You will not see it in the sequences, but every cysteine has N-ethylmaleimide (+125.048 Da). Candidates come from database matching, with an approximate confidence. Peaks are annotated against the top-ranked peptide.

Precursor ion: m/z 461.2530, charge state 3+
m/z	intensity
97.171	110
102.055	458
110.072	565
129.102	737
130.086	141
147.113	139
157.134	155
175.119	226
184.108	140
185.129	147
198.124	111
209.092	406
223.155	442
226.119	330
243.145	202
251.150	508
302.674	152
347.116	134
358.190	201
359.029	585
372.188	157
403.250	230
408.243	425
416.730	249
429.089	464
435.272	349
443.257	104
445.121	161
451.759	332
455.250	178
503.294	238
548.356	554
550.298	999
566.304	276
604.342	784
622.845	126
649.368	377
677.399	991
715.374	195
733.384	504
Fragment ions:
| m/z | ion |
|---|---|
| 102.055 | imm E |
| 110.072 | imm H |
| 129.102 | y1-H2O |
| 130.086 | y1-NH3 |
| 147.113 | y1 |
| 157.134 | int IA-CO |
| 185.129 | int IA |
| 223.155 | a2 |
| 243.145 | y4-H2O^2 |
| 251.150 | b2 |
| 302.674 | y5^2 |
| 358.190 | y6-H2O^2 |
| 416.730 | y7^2 |
| 435.272 | b4 |
| 455.250 | parent-H2O^3 |
| 503.294 | y4 |
| 550.298 | b5 |
| 566.304 | y10^2 |
| 604.342 | y5 |
| 622.845 | y11^2 |
| 649.368 | b6 |
| 715.374 | y6-H2O |
| 733.384 | y6 |
Rank 1: HIAIDVETERAK, probability 0.99
Mods: none; Elemental formula: C59H100N18O20; Theoretical neutral mass: 1380.7361 Da; Explained intensity: 60%; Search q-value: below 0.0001; Protein's organism: Drosophila melanogaster; Observed mass: 1380.737 Da; Order not fixed by the main ion series: A3-I4, E9-A11

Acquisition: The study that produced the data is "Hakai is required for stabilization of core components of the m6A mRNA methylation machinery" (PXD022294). The sample is from Drosophila melanogaster. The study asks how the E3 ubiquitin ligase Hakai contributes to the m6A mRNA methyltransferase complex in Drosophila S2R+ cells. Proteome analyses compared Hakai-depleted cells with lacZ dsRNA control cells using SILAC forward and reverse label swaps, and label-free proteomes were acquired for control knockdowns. Conditions of this sample: strain: S2R+; material: cells; genotype: control knockdown (lacZ dsRNA). Proteins were proteolysed with trypsin. For these measurements the instrument was Q Exactive Plus and fragmentation was done by HCD.